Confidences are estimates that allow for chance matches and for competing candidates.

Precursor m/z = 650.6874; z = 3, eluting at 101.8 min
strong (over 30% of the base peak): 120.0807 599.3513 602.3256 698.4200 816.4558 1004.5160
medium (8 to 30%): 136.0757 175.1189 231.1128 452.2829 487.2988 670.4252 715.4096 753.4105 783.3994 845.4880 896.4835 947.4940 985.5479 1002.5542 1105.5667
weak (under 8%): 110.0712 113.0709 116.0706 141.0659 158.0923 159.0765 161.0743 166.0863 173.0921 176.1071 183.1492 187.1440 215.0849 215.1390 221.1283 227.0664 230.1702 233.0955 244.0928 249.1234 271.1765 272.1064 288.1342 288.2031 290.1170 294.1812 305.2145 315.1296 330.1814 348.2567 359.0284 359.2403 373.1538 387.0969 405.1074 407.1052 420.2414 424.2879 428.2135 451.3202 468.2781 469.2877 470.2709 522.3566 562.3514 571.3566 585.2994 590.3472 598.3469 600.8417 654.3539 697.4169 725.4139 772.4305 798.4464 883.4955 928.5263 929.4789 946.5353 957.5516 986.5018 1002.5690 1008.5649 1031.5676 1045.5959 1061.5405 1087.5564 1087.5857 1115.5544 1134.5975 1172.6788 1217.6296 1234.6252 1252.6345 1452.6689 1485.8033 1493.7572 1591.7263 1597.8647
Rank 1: [+304.2071]-FFVFTGMTLDQALR 0.99
Calculated monoisotopic mass: 1949.0405 Da | Mass error: -0.1 ppm | Intensity explained: 80% | Bonds covered: 13 of 13 | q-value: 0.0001 | Observed mass: 1949.040 Da
Fragment matches:
175.1189 y1
288.2031 y2
359.2403 y3
487.2988 y4
602.3256 y5
715.4096 y6
816.4558 y7
947.4940 y8
1004.5160 y9
1105.5667 y10
1252.6345 y11
452.2829 b1
599.3513 b2
698.4200 b3
845.4880 b4
946.5353 b5
1134.5975 b7
158.0923 y1-NH3
271.1765 y2-NH3
469.2877 y4-H2O
470.2709 y4-NH3
585.2994 y5-NH3
798.4464 y7-H2O
929.4789 y8-H2O
986.5018 y9-H2O
1087.5564 y10-H2O
1234.6252 y11-H2O
928.5263 b5-H2O
985.5479 b6-H2O
1217.6296 b8-H2O
424.2879 a1
571.3566 a2
670.4252 a3
141.0659 internal TG-H2O
159.0765 internal TG
187.1440 internal TL-CO
215.0849 internal MT-H2O
215.1390 internal TL
221.1283 internal FT-CO
231.1128 internal FT-H2O
233.0955 internal MT
244.0928 internal DQ
249.1234 internal FT
272.1064 internal TGM-H2O
290.1170 internal TGM
315.1296 internal DQA
428.2135 internal LDQA
120.0807 F immonium
305.2145 tag ion

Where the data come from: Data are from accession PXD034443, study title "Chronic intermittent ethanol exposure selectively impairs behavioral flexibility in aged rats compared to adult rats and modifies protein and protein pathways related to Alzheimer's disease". Sample: Rattus norvegicus. Sample details: material: hippocampus; time: aged (70 weeks old at start); tmt mix: ethanol gavage and water gavage rats; fraction: 3. Enzyme used for proteolysis: trypsin. Acquisition was done on Q Exactive HF.